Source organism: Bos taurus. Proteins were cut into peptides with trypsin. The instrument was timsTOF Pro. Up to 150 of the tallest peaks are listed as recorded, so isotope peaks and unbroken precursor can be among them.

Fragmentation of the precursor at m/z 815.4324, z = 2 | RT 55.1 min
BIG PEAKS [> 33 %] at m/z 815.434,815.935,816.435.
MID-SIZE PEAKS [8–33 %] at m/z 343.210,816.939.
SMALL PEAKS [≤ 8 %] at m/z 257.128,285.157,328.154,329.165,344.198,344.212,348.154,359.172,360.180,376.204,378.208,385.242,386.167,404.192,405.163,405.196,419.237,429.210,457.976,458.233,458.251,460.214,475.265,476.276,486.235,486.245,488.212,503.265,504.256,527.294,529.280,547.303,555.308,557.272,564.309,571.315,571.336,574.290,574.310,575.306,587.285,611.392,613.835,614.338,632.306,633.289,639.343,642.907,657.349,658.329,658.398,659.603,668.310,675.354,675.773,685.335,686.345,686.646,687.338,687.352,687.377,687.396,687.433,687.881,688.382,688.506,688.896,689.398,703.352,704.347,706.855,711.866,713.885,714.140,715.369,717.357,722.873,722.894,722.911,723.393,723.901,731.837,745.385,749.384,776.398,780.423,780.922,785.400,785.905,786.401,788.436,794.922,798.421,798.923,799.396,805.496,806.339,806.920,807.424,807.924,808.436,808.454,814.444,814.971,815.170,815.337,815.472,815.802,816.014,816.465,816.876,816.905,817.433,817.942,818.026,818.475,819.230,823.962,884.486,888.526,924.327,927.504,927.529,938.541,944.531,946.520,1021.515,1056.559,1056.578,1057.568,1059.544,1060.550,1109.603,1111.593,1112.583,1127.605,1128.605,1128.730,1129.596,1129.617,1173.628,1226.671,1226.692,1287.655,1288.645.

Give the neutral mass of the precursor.
Multiplying (m/z − 1.00728) by 2 gives a neutral mass of 1628.850 Da.

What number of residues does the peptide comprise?
15 residues.

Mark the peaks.
y3 (343.21) | y4 (458.23) | y5 (571.32) | y6 (686.35) | y8 (927.53) | y9 (1056.58) | y10 (1127.61) | y10++ (564.31) | y11 (1226.67) | y11++ (613.84) | y12++ (687.38) | y13++ (722.89) | b3 (257.13) | b4 (404.19) | b5 (503.27) | b6 (574.29) | b7 (703.35) | b9 (944.53) | b10 (1059.54) | b12 (1287.66) | y10-H2O (1109.60) | y10-H2O++ (555.31) | y13-H2O++ (713.89) | b5-NH3 (486.24) | b6-NH3 (557.27) | b7-H2O (685.34) | b8-H2O (798.42) | b8-NH3 (799.40) | b9-NH3 (927.50) | a5 (475.27) | prec-NH3++ (806.92) | prec++ (815.43) | y3 isotope (344.21) | b4 isotope (405.20) | y11++ isotope (614.34) | y6 isotope (687.35) | y12++ isotope (687.88) | y12++ 2nd isotope (688.38) | y13++ isotope (723.39) | y13++ 2nd isotope (723.90) | prec-NH3++ isotope (807.42) | prec-NH3++ 2nd isotope (807.92) | prec++ isotope (815.94) | prec++ 2nd isotope (816.44) | b10 isotope (1060.55) | y10 isotope (1128.61) | y10 2nd isotope (1129.62)

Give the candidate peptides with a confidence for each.
ANAFVAELKDLDPAR
ID confidence: confident

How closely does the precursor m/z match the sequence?
Calculation gives m/z 815.4334, hence an error of -1.2 ppm.

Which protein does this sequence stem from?
Malate dehydrogenase, mitochondrial (MDH2, Q32LG3), residues 177 to 191.

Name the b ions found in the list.
b3, b4, b5, b6, b7, b9, b10 and b12.

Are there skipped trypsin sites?
Uncut after K9; total 1.